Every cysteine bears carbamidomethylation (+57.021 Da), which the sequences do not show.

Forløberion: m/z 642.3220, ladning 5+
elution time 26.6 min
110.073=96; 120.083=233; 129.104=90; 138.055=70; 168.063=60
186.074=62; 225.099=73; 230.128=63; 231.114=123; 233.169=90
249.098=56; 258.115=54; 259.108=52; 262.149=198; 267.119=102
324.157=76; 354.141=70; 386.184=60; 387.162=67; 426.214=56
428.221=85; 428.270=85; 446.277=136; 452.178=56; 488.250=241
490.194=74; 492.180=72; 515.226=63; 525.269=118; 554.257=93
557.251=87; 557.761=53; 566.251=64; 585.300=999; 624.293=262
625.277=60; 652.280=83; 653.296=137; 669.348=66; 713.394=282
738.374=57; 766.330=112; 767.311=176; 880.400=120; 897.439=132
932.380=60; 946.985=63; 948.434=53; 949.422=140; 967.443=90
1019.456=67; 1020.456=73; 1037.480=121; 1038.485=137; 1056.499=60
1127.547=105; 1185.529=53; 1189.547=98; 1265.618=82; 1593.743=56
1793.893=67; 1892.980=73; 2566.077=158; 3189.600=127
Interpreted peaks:
262.149  y2
488.250  y4
585.300  y5
713.394  y6
1056.499  y9
1127.547  y10
1593.743  y14
1793.893  y16
1892.980  y17
946.985  y17²⁺
669.348  y18³⁺
897.439  b7
1038.485  y9-H2O
259.108  b2-NH3
386.184  b3-H2O
387.162  b3-NH3
515.226  b4-H2O
652.280  b5-H2O
766.330  b6-H2O
767.311  b6-NH3
880.400  b7-NH3
967.443  b8-NH3
1037.480  b9-H2O
1185.529  b10-NH3
225.099  internal-SH
324.157  internal-PPE
354.141  internal-SHE
110.073  H immonium
120.083  F immonium
Best hit: QFQEHNLSAFLVSLSHELANNDKPPESR
Estimated confidence: highly likely
Modified residues: none; Molecular formula: C140H215N41O46; Monoisotopic mass: 3206.5745 Da; Precursor mass error: -0.3 ppm; Bond coverage: 11 of 27; Order taken from the database: Q1-L7, S8-F10, S13-L14, S15-L18, N20-D22, P25-E26, S27-R28

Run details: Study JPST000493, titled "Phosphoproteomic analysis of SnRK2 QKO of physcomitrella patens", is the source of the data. The study looks for phosphoproteins that act downstream of SnRK2 protein kinases in abscisic acid (ABA) signalling in the moss Physcomitrella patens. Phosphoproteomes of a SnRK2 quadruple knockout mutant were measured by label-free LC-MS/MS, presumably alongside wild type. The sample: organism: Physcomitrella patens. Enzyme used for proteolysis: trypsin. The peptides were measured on TripleTOF 5600.